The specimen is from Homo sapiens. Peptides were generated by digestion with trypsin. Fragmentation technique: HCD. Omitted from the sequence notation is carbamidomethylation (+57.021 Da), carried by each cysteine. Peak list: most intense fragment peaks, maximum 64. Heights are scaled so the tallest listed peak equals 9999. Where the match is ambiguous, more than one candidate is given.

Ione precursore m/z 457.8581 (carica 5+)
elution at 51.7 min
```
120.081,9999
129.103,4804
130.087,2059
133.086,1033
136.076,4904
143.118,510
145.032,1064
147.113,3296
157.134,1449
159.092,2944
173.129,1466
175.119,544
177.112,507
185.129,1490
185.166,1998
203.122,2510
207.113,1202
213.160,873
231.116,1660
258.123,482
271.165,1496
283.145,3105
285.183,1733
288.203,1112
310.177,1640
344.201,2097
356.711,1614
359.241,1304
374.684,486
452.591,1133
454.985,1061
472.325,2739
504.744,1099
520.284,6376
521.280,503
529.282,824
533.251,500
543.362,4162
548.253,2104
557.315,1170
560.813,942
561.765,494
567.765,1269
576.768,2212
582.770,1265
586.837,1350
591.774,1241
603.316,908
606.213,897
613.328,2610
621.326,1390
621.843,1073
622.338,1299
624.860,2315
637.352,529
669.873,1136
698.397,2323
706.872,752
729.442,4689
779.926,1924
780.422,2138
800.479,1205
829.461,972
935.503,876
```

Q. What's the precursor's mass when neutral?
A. Evaluating 5 × (m/z − 1.00728) gives 2284.254 Da.

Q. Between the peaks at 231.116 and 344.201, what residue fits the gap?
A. With a residue mass of 113.084, leucine or isoleucine (L/I) matches the gap of 113.085.

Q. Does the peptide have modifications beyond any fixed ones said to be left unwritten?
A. No, there is none to report.

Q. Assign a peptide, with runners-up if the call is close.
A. MVLVNAVYFKGKWKTPFEK
Confidence: 99%

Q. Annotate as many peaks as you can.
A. imm. F 120.081; y1-H2O 129.103; y1-NH3 130.087; imm. Y 136.076; y1 147.113; imm. W 159.092; int. VL-CO 185.166; a2 203.122; int. VL 213.160; b2 231.116; b3 344.201; b5 557.315; y9²⁺ 560.813; y5-H2O 603.316; y5 621.326; y10²⁺ 624.860; y11²⁺ 698.397; y12²⁺ 779.926; y12²⁺ iso1 780.422; y13²⁺ 829.461; y7 935.503

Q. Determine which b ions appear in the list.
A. b2, b3 and b5.